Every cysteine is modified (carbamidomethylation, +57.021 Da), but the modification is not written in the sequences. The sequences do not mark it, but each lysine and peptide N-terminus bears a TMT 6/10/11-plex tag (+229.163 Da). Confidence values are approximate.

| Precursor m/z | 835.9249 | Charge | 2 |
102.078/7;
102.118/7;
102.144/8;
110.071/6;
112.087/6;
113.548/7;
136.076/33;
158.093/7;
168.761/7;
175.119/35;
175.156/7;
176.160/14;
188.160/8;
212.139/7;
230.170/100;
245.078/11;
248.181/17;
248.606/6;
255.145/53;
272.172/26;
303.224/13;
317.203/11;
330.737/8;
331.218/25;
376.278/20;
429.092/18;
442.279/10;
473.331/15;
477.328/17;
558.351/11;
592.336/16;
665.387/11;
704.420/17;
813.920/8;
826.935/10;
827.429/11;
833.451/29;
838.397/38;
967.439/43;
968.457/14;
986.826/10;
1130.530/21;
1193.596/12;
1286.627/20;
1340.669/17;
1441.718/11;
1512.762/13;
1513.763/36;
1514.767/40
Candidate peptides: {"TFNMDEYVGLPR": 0.99}
Molecular formula: C72[13C]4H116N17[15N]O22S; Theoretical neutral mass: 1669.8337 Da; Mass error: +0.9 ppm; Intensity explained: 49%; Backbone bonds with an ion: 7 of 11; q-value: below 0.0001; Precursor neutral mass: 1669.835 Da
Ions assigned:
112.087  imm(R-NH3)
136.076  imm(Y)
158.093  y1-NH3
175.119  y1
230.170  tag ion
255.145  y2-NH3
272.172  y2
303.224  a1
331.218  b1
442.279  y4
592.336  b3
833.451  y7
838.397  b5
967.439  b6

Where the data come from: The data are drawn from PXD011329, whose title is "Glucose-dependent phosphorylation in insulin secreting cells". Biological source: Rattus norvegicus. Recorded for this sample: strain: INS-1E; material: cell lysate; medium: Krebs-Ringer bicarbonate HEPES buffer; multiplexed conditions: high glucose 16.7 mM and low glucose 2.5 mM at 5, 30 and 60 min. Cleaved with trypsin. Instrument | LTQ Orbitrap Elite.